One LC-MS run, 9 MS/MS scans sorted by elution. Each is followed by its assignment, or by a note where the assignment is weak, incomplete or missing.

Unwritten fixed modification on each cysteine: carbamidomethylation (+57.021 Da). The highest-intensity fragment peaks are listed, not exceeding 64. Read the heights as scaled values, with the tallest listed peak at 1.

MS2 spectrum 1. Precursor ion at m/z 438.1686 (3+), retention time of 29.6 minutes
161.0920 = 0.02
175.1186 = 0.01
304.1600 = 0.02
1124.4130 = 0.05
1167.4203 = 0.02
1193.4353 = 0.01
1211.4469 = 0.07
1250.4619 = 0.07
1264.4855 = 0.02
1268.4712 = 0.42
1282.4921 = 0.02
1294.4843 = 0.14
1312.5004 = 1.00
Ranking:
#1 TSYQSSSTEER, carrying a potassium ion in place of a proton (+37.956 Da) at an undetermined site - 40%
Peak annotations: a2 (161.0920), y1 (175.1186), y2 (304.1600), y9 (1124.4130), y10-H2O (1193.4353), y10 (1211.4469), p (1312.5004)

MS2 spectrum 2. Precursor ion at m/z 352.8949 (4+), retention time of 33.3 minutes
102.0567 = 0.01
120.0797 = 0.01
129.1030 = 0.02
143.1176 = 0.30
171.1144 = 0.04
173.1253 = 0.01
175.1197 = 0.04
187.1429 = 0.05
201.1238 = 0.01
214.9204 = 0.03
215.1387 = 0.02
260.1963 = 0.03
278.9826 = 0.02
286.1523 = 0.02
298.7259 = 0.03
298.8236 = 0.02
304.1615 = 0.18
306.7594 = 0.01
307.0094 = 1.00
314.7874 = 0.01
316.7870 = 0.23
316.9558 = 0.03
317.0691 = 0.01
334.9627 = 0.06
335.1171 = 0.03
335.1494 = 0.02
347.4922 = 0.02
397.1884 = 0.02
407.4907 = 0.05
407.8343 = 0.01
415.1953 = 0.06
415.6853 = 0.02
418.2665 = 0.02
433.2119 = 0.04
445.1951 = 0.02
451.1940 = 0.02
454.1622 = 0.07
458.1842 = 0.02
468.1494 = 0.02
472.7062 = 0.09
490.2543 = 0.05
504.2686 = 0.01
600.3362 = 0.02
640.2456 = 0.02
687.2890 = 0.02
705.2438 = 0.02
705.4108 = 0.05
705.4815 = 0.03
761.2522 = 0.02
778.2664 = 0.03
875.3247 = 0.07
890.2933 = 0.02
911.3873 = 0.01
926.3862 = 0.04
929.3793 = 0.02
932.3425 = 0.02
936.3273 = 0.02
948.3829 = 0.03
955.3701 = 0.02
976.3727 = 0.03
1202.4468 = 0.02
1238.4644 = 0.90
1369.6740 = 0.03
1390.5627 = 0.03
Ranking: no reliable match

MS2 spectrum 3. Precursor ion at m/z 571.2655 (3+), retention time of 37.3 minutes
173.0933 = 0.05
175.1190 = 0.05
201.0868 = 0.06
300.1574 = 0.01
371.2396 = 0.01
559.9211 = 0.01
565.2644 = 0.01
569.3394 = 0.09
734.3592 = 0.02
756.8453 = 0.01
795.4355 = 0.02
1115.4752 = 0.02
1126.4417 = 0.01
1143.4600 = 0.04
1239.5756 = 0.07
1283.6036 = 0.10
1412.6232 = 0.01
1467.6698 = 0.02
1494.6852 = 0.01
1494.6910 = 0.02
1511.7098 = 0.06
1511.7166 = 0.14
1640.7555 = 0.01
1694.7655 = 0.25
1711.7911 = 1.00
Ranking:
#1 AEVEPQPQPEPTPVR + a calcium ion in place of two protons (+37.947 Da) (site open) - 90%
Peak annotations: a2 (173.0933), y1 (175.1190), b2 (201.0868), b3 (300.1574), y3 (371.2396), p-H2O^3+ (565.2644), y5 (569.3394), y7 (795.4355), b10-NH3 (1126.4417), b10 (1143.4600), y13-NH3 (1494.6910), y13 (1511.7166), y14 (1640.7555), p (1711.7911)

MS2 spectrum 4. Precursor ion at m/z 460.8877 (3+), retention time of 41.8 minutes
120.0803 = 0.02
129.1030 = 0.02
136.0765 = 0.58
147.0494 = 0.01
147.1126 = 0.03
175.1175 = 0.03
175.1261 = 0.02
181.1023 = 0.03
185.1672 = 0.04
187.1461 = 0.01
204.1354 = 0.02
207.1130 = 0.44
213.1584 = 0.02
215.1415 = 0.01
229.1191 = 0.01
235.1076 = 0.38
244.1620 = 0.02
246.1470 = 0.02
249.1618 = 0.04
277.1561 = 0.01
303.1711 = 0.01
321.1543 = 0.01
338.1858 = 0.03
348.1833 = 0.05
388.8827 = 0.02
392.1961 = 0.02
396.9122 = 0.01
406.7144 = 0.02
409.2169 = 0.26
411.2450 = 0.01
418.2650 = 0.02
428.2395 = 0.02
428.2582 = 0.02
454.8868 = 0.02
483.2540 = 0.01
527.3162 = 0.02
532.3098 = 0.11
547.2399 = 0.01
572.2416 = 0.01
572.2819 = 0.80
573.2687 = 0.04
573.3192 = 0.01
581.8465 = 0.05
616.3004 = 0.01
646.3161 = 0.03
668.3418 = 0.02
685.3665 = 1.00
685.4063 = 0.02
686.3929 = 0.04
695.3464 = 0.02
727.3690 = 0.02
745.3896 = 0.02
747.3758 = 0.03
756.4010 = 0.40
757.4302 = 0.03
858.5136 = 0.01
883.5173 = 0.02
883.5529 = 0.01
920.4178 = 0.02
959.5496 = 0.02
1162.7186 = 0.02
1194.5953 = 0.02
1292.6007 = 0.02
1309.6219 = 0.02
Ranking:
#1 ADDGRPFPQVIK, carrying a calcium ion in place of two protons (+37.947 Da) at an undetermined site - 30%
Peak annotations: imm. F (120.0803), y1-H2O (129.1030), y1 (147.1126), y4^2+ (244.1620), p-H2O^3+ (454.8868), y11-H2O^2+ (646.3161), y10 (1194.5953), y11-NH3 (1292.6007), y11 (1309.6219)

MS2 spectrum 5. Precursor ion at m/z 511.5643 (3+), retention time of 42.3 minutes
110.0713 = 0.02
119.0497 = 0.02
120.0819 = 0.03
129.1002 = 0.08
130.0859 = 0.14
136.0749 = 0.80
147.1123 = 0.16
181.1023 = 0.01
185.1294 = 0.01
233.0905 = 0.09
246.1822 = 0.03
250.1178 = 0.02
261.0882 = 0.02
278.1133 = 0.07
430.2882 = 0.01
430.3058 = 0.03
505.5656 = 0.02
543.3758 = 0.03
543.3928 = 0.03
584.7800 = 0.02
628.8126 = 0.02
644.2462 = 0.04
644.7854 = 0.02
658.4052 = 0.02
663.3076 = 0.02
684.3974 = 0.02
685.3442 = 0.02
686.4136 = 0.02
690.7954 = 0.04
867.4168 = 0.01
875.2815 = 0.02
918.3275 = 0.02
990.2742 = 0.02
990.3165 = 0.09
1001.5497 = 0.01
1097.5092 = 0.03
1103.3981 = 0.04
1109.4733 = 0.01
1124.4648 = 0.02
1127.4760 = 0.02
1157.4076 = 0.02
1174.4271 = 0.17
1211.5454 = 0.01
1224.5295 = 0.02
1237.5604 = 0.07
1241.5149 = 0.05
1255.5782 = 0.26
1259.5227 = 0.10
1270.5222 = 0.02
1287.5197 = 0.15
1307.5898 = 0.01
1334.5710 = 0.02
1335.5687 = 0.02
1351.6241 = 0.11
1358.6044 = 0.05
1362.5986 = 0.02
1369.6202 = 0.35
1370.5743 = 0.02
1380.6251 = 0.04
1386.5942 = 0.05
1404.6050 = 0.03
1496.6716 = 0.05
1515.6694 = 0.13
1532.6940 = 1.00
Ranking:
#1 YNSATEGNDIALVK plus a calcium ion in place of two protons (+37.947 Da), site not determined - 90%
Peak annotations: y1-NH3 (130.0859), imm. Y (136.0749), y1 (147.1123), internal-IA (185.1294), y2 (246.1822), a2 (250.1178), b2-NH3 (261.0882), b2 (278.1133), y4 (430.3058), p-H2O^3+ (505.5656), y5 (543.3928), y11^2+ (584.7800), y6 (658.4052), b8 (875.2815), b9 (990.3165), y10 (1097.5092), b10 (1103.3981), b11-NH3 (1157.4076), b11 (1174.4271), y12-H2O (1237.5604), y12 (1255.5782), a12 (1259.5227), b12 (1287.5197), y13-H2O (1351.6241), y13 (1369.6202), b13 (1386.5942), p (1532.6940)

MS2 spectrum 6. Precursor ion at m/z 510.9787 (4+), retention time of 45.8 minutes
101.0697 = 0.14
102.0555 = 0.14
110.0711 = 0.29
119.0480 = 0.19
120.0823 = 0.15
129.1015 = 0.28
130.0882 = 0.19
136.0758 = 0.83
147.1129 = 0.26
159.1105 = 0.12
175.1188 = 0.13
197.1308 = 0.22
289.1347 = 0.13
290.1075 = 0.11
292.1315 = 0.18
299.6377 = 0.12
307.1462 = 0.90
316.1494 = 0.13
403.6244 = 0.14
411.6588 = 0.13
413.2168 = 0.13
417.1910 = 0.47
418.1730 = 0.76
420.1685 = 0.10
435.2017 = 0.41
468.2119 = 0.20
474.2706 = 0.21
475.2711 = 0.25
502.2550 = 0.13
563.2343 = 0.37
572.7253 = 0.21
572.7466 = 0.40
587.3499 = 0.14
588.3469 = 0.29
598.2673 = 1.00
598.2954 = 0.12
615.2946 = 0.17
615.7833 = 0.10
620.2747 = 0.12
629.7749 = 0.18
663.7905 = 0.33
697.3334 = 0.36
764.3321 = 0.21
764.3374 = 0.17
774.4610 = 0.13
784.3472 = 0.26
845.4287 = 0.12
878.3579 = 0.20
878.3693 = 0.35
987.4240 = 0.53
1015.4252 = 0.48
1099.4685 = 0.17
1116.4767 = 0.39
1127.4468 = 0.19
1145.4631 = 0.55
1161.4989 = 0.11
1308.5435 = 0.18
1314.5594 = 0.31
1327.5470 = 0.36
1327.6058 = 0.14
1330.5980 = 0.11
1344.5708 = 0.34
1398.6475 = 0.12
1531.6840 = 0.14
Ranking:
#1 NGQLVVDNHEISVYQCK, carrying a calcium ion in place of two protons (+37.947 Da) at an undetermined site - 90%
Peak annotations: imm. Q (101.0697), imm. E (102.0555), imm. H (110.0711), y1-H2O (129.1015), y1-NH3 (130.0882), imm. Y (136.0758), y1 (147.1129), y2-H2O (289.1347), internal-YQ (292.1315), y4^2+ (299.6377), y2 (307.1462), b4 (413.2168), y3-H2O (417.1910), y3-NH3 (418.1730), y3 (435.2017), b10^2+ (572.7466), y4 (598.2673), b11-H2O^2+ (620.2747), b12-H2O^2+ (663.7905), y5 (697.3334), b7 (764.3321), b8 (878.3693), b9 (1015.4252), b10-NH3 (1127.4468), b12-NH3 (1327.5470), b12 (1344.5708)

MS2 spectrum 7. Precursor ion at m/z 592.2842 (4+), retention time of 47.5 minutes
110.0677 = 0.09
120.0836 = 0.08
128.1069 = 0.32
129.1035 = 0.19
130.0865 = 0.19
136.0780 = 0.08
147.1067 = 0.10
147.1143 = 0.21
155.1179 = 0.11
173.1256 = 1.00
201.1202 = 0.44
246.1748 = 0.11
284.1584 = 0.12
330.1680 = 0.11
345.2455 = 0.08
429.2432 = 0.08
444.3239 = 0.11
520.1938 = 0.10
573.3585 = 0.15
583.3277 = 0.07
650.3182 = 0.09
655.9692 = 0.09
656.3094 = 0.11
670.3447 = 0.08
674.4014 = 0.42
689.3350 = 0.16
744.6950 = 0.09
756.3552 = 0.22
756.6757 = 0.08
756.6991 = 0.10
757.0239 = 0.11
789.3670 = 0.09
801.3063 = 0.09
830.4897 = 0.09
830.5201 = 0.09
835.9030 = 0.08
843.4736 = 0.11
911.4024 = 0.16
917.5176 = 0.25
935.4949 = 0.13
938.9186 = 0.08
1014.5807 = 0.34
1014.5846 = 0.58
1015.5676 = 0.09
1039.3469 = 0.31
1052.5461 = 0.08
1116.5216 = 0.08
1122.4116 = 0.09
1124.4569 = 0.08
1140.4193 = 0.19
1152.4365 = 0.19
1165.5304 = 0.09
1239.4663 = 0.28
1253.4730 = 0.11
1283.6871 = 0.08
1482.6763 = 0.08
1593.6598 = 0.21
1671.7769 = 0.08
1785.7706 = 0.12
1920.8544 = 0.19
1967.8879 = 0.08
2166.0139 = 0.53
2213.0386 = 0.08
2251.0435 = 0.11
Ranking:
#1 VTTVASHTSDSDIPSGVTEVVVK, carrying a calcium ion in place of two protons (+37.947 Da) at an undetermined site - 90%
Peak annotations: imm. H (110.0677), y1-NH3 (130.0865), y1 (147.1143), y3^2+ (173.1256), b2 (201.1202), y2 (246.1748), b3-H2O (284.1584), y3 (345.2455), y4 (444.3239), y5 (573.3585), y19^3+ (655.9692), y19^3+ M+1 (656.3094), y6 (674.4014), y22^3+ (756.3552), y8 (830.4897), y16^2+ (835.9030), y9 (917.5176), y18-H2O^2+ (938.9186), y10 (1014.5846), b11 (1124.4569), b12 (1239.4663), y14 (1482.6763), b16 (1593.6598), y21 (2166.0139)

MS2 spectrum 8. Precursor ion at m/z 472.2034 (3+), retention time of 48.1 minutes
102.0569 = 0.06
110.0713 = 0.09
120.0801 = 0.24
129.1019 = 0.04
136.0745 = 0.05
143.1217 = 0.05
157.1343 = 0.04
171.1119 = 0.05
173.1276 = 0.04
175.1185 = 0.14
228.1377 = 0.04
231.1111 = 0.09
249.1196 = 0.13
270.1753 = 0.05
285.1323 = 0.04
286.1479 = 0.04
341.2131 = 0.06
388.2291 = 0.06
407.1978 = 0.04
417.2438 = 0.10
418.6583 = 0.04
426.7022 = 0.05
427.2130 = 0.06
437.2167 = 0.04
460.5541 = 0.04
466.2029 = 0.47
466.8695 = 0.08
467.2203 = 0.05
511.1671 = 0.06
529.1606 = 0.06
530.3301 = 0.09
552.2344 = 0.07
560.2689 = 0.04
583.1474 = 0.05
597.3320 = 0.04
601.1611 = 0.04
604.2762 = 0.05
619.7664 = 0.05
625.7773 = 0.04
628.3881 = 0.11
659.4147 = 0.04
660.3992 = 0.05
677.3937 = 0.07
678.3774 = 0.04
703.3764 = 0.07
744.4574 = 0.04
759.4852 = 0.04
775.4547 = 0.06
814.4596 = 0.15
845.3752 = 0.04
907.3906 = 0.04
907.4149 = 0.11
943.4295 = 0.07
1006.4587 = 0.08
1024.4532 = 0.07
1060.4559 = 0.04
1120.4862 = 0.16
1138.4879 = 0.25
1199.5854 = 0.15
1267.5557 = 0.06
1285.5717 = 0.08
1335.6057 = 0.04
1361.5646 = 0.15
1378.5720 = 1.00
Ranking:
#1 EFNGDHFLLER, carrying a calcium ion in place of two protons (+37.947 Da) at an undetermined site - 90%
Peak annotations: a1 (102.0569), imm. H (110.0713), imm. F (120.0801), y1 (175.1185), a2 (249.1196), internal-HF (285.1323), y2-H2O (286.1479), y3 (417.2438), p-H2O^3+ (466.2029), y4 (530.3301), b5-H2O (583.1474), b5 (601.1611), y5 (677.3937), y6 (814.4596), y8-H2O (1006.4587), y8 (1024.4532), y9-H2O (1120.4862), y9 (1138.4879), y10-H2O (1267.5557), y10 (1285.5717)

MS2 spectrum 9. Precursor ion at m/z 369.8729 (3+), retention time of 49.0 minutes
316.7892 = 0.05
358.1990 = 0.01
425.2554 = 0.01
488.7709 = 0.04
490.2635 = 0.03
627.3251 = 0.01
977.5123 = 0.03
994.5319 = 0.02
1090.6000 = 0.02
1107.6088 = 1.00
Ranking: no confident match

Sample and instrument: Organisms in this study: Pan troglodytes and Pongo pygmaeus. Sample details: material: sperm cells. Protein digestion was performed with trypsin. Spectra were acquired on Orbitrap Fusion.